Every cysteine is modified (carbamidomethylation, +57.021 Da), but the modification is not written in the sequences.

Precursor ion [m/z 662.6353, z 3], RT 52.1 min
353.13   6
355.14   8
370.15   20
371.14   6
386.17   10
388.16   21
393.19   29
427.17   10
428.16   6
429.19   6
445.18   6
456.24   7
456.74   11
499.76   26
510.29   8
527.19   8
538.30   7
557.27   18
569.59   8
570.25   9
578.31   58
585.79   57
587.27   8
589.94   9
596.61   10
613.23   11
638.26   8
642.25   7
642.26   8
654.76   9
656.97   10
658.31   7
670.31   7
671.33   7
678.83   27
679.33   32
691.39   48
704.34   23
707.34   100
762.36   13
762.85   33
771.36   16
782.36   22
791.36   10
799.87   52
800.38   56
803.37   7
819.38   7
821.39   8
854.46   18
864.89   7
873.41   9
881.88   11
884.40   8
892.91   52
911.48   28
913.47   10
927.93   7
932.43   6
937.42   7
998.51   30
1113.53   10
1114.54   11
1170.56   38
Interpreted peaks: y(8) at 998.51; y(8)^2 at 499.76; y(9) at 1113.53; y(9)^2 at 557.27; y(10) at 1170.56; y(10)^2 at 585.79; y(11)^2 at 678.83; y(12)^2 at 707.34; y(13)^2 at 771.36; y(14)^2 at 799.87; y(15)^2 at 892.91; b(3) at 388.16; b(4) at 445.18; y(11)-NH3^2 at 670.31; y(13)-H2O^2 at 762.36; y(13)-NH3^2 at 762.85; y(14)-NH3^2 at 791.36; y(15)-NH3^2 at 884.40; y(16)-NH3^2 at 927.93; b(3)-H2O at 370.15; b(3)-NH3 at 371.14; b(4)-H2O at 427.17; b(4)-NH3 at 428.16; b(6)-NH3 at 613.23; precursor-NH3^3 at 656.97; int(WGQG) at 429.19; y(11)^2 M+1 at 679.33; y(14)^2 M+1 at 800.38; y(9) M+1 at 1114.54
Plausible peptides: {"NSWGQGWGDQGYIKM[Oxidation]SR": 0.99}
Modified residues: oxidation on M15
Elemental formula: C86H124N26O27S
Matched intensity: 61%
Cleavages seen: 8 of 16
Observed mass: 1984.884 Da
Stretches of unproven order: N1-S2, Q10-R17

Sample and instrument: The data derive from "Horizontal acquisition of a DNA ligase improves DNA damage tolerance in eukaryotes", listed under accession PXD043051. The sample derives from Adineta vaga. Recorded for this sample: material: whole animal soluble protein extract. The sample was digested using trypsin. Spectra from timsTOF Pro.